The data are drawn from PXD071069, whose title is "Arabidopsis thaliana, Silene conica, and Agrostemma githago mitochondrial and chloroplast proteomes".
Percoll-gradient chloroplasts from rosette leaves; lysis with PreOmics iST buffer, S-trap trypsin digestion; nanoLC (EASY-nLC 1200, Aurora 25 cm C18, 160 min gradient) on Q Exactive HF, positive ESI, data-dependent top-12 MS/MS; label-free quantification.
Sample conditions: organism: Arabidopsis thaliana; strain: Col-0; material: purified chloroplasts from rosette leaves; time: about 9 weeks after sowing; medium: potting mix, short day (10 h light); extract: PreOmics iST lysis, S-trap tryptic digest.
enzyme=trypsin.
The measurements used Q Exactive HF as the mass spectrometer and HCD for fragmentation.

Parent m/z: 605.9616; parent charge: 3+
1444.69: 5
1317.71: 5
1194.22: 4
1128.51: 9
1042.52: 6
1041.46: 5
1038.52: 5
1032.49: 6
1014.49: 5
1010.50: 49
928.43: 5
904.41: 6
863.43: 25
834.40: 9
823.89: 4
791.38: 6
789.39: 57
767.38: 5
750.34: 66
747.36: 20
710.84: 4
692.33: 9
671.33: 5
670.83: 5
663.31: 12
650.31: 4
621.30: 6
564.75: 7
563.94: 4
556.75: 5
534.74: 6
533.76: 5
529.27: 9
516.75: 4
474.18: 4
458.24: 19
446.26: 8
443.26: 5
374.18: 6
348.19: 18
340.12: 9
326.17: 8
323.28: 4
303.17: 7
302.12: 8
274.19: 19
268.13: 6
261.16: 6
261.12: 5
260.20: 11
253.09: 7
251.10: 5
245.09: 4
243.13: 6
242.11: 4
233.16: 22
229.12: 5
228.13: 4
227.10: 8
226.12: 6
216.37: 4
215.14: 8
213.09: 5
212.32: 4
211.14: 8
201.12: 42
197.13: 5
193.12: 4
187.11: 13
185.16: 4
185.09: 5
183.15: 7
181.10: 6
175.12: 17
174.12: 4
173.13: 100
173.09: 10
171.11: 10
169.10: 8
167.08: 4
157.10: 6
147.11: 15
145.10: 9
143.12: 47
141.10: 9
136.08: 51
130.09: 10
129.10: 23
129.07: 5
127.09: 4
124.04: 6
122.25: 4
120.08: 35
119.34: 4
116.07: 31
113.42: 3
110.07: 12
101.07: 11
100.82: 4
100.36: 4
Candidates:
  GLGM[Oxidation]TVISHDPYAPADR 99%
Mass error: +0.5 ppm
Matched intensity: 25%
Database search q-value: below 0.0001
From protein: D-3-phosphoglycerate dehydrogenase 2, chloroplastic (PGDH2, O04130)
Protein positions: 242-258
Labelled peaks:
110.07,immonium H
136.08,immonium Y
143.12,a2
171.11,b2
175.12,y1
181.10,y3^2+
228.13,b3
340.12,internal-SHD
458.24,y4
529.27,y5
564.75,y10^2+
621.30,y11^2+
670.83,y12^2+
692.33,y6
789.39,y7
904.41,y8
1041.46,y9
1128.51,y10
Likely interfering peptide: LETNGVGLPTSPSSSDVR [z=3] - b2 243.13, y2 274.19, y6 650.31, b7 671.33, y7 747.36, y8 834.40, y10 1032.49